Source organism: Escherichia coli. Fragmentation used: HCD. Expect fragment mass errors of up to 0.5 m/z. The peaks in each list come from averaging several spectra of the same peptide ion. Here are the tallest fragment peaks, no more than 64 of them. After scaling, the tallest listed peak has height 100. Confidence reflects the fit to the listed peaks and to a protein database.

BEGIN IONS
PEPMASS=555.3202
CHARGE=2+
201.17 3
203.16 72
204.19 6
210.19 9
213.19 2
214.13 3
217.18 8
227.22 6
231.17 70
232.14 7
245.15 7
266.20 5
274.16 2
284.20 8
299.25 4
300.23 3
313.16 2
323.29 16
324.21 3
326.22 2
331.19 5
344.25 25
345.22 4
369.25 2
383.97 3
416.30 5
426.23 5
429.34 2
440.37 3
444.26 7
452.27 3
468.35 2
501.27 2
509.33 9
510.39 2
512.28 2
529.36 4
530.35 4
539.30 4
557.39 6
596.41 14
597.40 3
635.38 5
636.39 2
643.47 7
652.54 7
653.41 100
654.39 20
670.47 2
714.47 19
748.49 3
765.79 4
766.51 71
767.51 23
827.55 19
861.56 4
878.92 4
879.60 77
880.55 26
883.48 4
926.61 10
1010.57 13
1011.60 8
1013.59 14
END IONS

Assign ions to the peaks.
{"a(2)": 203.16, "y(2)": 204.19, "b(2)-H2O": 213.19, "b(2)": 231.17, "y(3)": 323.29, "b(3)-H2O": 326.22, "b(3)": 344.25, "a(4)": 429.34, "y(4)": 452.27, "y(5)": 509.33, "y(5) M+1": 510.39, "y(6)": 596.41, "y(6) M+1": 597.40, "y(7)-H2O": 635.38, "y(7)": 653.41, "y(7) M+1": 654.39, "y(8)-H2O": 748.49, "y(8)": 766.51, "y(8) M+1": 767.51, "y(9)-H2O": 861.56, "y(9)": 879.60, "y(9) M+1": 880.55, "y(10)": 1010.57, "y(10) M+1": 1011.60}

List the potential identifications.
VMLLGSGEL(+6)GK (prob. 99%)

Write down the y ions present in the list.
y2, y3, y4, y5, y6, y7, y8, y9 and y10.

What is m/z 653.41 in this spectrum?
m/z 653.41 is due to y(7), that is, the last 7 residues (GSGELGK), charge 1+.

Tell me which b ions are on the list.
b2 and b3.